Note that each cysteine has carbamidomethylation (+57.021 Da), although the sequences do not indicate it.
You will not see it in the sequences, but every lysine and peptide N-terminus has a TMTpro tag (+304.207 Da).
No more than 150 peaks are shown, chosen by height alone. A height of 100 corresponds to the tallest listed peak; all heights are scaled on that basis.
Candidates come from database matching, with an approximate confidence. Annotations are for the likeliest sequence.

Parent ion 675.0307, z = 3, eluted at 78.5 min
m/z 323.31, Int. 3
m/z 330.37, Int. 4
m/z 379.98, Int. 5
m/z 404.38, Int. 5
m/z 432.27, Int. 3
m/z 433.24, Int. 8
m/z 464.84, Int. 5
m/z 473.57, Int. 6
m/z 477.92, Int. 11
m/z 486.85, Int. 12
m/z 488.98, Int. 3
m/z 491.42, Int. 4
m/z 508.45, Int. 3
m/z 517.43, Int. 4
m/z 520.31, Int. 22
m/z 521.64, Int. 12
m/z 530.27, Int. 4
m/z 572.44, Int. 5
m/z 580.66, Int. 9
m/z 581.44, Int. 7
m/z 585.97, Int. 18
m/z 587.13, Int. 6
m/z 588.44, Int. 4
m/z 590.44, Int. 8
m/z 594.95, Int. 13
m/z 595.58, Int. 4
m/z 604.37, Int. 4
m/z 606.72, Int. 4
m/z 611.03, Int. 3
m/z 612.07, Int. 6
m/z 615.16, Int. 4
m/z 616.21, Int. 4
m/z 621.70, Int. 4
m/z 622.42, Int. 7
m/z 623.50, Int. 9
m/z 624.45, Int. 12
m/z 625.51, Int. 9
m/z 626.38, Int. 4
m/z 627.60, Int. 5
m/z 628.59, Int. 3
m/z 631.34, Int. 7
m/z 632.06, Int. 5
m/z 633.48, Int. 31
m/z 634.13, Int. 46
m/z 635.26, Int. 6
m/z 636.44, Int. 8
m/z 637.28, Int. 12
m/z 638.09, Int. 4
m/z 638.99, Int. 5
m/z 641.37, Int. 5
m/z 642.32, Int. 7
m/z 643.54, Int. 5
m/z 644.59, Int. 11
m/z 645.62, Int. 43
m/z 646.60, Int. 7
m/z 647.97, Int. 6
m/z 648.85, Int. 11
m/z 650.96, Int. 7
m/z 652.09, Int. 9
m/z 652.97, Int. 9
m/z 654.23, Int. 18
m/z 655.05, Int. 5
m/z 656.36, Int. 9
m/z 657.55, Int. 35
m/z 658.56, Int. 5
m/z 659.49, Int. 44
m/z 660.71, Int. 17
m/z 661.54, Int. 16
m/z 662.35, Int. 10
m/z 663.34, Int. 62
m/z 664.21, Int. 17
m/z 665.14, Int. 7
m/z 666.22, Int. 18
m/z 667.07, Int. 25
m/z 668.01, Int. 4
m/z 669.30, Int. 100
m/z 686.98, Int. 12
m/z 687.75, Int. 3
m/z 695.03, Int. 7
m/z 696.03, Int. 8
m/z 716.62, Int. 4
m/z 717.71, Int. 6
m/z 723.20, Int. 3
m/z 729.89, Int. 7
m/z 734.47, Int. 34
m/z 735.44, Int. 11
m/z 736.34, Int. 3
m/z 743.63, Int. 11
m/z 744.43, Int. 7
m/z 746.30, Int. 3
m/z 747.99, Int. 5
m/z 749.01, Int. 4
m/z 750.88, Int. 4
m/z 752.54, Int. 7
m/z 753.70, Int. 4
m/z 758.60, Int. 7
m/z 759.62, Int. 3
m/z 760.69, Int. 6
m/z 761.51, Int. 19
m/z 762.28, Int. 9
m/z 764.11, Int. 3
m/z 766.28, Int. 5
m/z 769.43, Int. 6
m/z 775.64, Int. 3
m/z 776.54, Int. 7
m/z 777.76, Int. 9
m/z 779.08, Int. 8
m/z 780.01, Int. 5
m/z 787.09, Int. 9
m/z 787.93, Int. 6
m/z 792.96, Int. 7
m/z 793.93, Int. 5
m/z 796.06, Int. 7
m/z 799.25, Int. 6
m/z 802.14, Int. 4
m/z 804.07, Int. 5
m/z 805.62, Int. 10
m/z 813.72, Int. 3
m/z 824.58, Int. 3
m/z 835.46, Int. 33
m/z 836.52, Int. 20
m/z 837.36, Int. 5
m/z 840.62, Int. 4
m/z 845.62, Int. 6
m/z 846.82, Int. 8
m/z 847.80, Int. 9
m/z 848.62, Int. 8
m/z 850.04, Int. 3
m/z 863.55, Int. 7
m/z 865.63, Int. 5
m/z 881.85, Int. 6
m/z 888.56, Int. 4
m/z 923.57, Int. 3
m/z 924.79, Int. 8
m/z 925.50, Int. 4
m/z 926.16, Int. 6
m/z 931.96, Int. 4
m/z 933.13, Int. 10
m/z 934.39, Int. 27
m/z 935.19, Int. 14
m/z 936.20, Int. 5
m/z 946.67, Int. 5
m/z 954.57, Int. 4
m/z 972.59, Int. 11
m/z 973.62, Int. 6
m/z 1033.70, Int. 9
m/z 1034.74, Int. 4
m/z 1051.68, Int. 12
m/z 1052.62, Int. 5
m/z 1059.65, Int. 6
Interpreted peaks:
* 433.24 = y5
* 520.31 = y6 +S
* 633.48 = y7 +I
* 734.47 = y8 +T
* 835.46 = y9 +T
* 972.59 = y10 +H
* 486.85 = y10(2+)
* 1059.65 = y11 +S
* 624.45 = y13(2+) +ST
* 404.38 = b1 +V
* 491.42 = b2 +S
* 590.44 = b3 +V
* 776.54 = b5 +SV
* 863.55 = b6 +S
* 1051.68 = b8 +TS
* 594.95 = b9(2+) +H
* 645.62 = b10(2+) +T
* 696.03 = b11(2+) +T
* 659.49 = b4-H2O
* 1033.70 = b8-H2O
* 585.97 = b9-H2O(2+)
* 636.44 = b10-H2O(2+)
* 686.98 = b11-H2O(2+)
* 743.63 = b12-H2O(2+)
* 787.09 = b13-H2O(2+)
* 669.30 = precursor-H2O(3+)
* 735.44 = y8 M+1
* 836.52 = y9 M+1
* 973.62 = y10 M+1
* 1034.74 = b8-H2O M+1
* 1052.62 = b8 M+1
Assignment: VSVSVSTSHTTISGGGSR 99%
Modifications: only the fixed ones; Explained intensity: 37%; Termini: one end was not made by the enzyme

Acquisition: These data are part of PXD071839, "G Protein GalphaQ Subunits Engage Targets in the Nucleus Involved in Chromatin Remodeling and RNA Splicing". The sample was obtained from Homo sapiens. Sample details: strain: HEK293A; material: cells; extract: streptavidin pulldown of biotinylated proteins; multiplexed conditions: Galphaq(Q209L)-TurboID, Galphaq(wild type)-TurboID, TurboID-CaaX control. The proteins had been digested by trypsin. Precursors were fragmented using CID; instrument: Orbitrap Fusion. Expect fragment mass errors of up to 0.5 m/z.